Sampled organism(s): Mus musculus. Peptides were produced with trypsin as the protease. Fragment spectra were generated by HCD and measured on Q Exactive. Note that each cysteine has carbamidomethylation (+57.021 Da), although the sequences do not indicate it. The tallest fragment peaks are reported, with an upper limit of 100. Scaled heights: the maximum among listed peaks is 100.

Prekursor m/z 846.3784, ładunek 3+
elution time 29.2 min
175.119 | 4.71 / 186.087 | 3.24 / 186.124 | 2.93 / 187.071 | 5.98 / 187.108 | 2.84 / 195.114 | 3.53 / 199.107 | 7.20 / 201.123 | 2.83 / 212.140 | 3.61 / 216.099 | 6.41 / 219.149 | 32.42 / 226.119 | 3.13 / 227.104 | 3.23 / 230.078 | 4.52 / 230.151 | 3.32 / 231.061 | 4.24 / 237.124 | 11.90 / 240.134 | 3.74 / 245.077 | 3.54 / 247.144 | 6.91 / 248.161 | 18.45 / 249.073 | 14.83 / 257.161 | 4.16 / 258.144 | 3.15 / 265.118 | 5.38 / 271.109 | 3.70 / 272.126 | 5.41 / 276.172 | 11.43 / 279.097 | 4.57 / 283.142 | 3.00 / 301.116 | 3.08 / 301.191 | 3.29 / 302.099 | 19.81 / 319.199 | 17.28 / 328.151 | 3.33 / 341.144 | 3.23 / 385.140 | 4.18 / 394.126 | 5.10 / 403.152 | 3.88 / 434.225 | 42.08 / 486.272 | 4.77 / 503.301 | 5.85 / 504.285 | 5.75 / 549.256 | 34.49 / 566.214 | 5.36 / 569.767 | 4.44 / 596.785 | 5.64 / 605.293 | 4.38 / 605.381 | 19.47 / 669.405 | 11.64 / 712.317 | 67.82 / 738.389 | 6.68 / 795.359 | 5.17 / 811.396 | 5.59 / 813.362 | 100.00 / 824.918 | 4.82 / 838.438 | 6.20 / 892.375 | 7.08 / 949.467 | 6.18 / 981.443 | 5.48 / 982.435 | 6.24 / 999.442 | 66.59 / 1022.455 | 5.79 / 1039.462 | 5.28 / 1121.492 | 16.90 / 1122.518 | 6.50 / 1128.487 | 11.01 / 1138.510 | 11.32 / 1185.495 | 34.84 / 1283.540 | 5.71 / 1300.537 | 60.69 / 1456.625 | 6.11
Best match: VFKQ[Deamidated]YANDNGVDGEWTYDDATK - favoured, 70% / VFKQYANDN[Deamidated]GVDGEWTYDDATK - outside chance, 10% / VFKQYAN[Deamidated]DNGVDGEWTYDDATK - outside chance, 10%
These differ only in where the modification sits.
Observed mass: 2536.113 Da
Peaks accounted for for the leading candidate:
- 186.087: internal AN
- 187.071: internal GE
- 219.149: a_2
- 230.078: internal ND
- 230.151: y_2-H2O
- 231.061: internal DD
- 237.124: internal TY-CO
- 247.144: b_2
- 248.161: y_2
- 258.144: internal KQ[Deamidated]
- 265.118: internal TY
- 272.126: internal GVD
- 276.172: internal FK
- 279.097: internal YD
- 301.116: internal AND
- 301.191: y_3-H2O
- 302.099: internal DGE
- 319.199: y_3
- 394.126: internal YDD
- 434.225: y_4
- 486.272: b_4-H2O
- 504.285: b_4
- 549.256: y_5
- 569.767: b_10^2
- 712.317: y_6
- 738.389: b_6
- 795.359: y_7-H2O
- 813.362: y_7
- 981.443: y_8-H2O
- 999.442: y_8
- 1121.492: b_10-NH3
- 1128.487: y_9
- 1138.510: b_10
- 1185.495: y_10
- 1300.537: y_11
- 1456.625: y_13